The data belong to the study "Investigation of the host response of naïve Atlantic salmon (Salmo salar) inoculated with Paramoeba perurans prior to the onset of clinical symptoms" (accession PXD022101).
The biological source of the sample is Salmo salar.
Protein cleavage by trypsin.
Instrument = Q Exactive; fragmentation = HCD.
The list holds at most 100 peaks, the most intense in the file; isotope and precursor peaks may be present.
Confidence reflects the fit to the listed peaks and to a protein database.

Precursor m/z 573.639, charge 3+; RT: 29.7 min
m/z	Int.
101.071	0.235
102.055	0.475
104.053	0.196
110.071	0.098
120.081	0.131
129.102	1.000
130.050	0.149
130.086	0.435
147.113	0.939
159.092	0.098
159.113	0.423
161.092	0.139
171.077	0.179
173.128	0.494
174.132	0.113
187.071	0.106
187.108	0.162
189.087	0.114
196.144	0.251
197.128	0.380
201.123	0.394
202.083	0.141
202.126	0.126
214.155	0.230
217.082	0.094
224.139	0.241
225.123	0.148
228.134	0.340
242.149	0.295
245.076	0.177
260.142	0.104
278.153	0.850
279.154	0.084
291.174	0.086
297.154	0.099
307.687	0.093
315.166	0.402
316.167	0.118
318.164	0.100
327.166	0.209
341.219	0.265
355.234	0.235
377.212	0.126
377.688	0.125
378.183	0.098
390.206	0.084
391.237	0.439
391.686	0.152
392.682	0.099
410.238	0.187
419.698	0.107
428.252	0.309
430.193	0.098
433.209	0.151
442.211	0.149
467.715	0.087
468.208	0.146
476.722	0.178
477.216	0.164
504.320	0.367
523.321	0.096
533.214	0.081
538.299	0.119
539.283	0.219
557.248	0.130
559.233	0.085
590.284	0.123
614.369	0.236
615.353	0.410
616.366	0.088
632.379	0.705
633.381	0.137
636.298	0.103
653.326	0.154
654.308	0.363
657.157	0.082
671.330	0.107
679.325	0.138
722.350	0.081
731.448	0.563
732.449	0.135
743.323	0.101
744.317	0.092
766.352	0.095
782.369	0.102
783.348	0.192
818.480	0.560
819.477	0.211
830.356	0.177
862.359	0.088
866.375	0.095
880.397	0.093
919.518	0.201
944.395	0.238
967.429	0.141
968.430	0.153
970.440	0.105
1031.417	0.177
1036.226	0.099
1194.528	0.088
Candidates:
  QLKGEDETSVQLIMK, 0.99
Modified residues: none; Molecular formula: C73H127N19O26S; From protein: Leucine-rich repeat-containing protein DDB_G0290503 isoform X1 (LOC106569441, A0ABM3CUI0); Taxon: Salmo salar; Neutral mass: 1717.895 Da; Order not fixed by the main ion series: Q1-L2, K3-D6
Identified fragments: {"101.07": "a(1)", "102.06": "immonium E", "104.05": "immonium M", "129.10": "y(1)-H2O", "130.09": "y(1)-NH3", "147.11": "y(1)", "159.11": "int. SV-CO", "161.09": "int. TS-CO", "171.08": "int. TS-H2O", "187.07": "int. GE", "187.11": "int. SV", "189.09": "int. TS", "214.16": "a(2)", "217.08": "int. ED-CO", "224.14": "b(2)-H2O", "225.12": "b(2)-NH3", "228.13": "int. VQ", "242.15": "b(2)", "245.08": "int. ED", "260.14": "y(2)-H2O", "278.15": "y(2)", "279.15": "y(2) isotope", "297.15": "int. KGE-H2O", "315.17": "int. KGE", "316.17": "int. KGE isotope", "327.17": "b(6)-H2O²⁺", "341.22": "int. VQL", "355.23": "int. QLI", "391.24": "y(3)", "391.69": "b(7)-H2O²⁺", "410.24": "b(4)-NH3", "428.25": "int. LKGE", "430.19": "int. KGED", "442.21": "b(8)-H2O²⁺", "504.32": "y(4)", "538.30": "b(5)-H2O", "539.28": "b(5)-NH3", "615.35": "y(5)-NH3", "632.38": "y(5)", "633.38": "y(5) isotope", "653.33": "b(6)-H2O", "654.31": "b(6)-NH3", "671.33": "b(6)", "731.45": "y(6)", "732.45": "y(6) isotope", "782.37": "b(7)-H2O", "783.35": "b(7)-NH3", "818.48": "y(7)", "819.48": "y(7) isotope", "919.52": "y(8)", "970.44": "b(9)-H2O"}